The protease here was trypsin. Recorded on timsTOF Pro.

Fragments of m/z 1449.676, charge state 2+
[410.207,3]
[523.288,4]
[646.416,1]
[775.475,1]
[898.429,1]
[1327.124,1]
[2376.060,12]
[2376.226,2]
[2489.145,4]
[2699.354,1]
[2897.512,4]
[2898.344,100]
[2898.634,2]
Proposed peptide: VFYLPYDGDEYWYYSYQVLSISK [60%]
Precursor neutral mass: 2897.337 Da
Fragment matches: y6 at 646.416 | y19 at 2376.060 | y20 at 2489.145 | b3 at 410.207 | b4 at 523.288 | b7 at 898.429 | p at 2898.344